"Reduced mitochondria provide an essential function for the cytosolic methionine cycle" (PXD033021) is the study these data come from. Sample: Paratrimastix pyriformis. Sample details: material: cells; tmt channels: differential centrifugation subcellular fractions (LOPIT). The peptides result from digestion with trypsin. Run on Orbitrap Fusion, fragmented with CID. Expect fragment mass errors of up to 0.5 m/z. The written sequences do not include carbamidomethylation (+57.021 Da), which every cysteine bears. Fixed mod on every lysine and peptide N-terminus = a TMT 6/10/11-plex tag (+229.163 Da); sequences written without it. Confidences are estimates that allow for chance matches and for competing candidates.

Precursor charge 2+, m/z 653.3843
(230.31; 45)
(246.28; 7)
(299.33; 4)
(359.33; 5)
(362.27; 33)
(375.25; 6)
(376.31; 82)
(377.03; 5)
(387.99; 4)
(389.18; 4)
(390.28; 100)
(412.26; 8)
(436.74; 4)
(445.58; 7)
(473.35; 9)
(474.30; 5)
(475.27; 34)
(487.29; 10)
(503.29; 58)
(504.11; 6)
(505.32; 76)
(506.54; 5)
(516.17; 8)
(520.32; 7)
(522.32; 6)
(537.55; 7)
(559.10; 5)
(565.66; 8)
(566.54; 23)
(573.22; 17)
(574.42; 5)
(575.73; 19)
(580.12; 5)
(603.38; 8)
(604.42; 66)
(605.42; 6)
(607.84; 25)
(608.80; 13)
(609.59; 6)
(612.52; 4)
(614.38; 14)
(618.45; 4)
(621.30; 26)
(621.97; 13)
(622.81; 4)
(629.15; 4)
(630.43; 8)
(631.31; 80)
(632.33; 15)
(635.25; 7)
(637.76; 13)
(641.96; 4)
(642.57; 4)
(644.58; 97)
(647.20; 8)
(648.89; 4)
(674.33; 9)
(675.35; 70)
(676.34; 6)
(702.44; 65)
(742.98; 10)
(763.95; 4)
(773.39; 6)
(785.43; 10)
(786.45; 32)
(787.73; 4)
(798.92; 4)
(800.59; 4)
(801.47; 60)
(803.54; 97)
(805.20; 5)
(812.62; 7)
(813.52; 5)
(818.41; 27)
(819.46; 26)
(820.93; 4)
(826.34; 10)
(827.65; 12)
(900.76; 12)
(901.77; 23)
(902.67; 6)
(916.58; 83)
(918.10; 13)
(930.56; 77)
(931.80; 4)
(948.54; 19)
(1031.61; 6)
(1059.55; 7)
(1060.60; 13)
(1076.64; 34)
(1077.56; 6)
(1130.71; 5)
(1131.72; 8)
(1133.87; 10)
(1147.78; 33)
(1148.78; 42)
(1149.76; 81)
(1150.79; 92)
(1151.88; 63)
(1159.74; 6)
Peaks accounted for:
ion	m/z
y(1)-NH3	359.33
a(1)	362.27
y(1)	376.31
b(1)	390.28
a(2)	475.27
y(2)-H2O	487.29
b(2)	503.29
b(2) iso1	504.11
y(2)	505.32
a(3)	603.38
y(3)	604.42
y(3) iso1	605.42
b(3)-NH3	614.38
b(3)	631.31
b(3) iso1	632.33
p-H2O^2	644.58
y(4)	675.35
y(4) iso1	676.34
b(4)	702.44
y(5)-H2O	785.43
b(5)	801.47
y(5)	803.54
y(6)	916.58
b(6)	930.56
Hits:
#1 CIQAVEK, confident, 99%
Calculated mass: 1304.7528 Da
Cleavages seen: 6 of 6
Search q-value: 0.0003
Source protein: protein disulfide-isomerase (PAPYR_3746, A0ABQ8ULF6)
Neutral mass: 1304.754 Da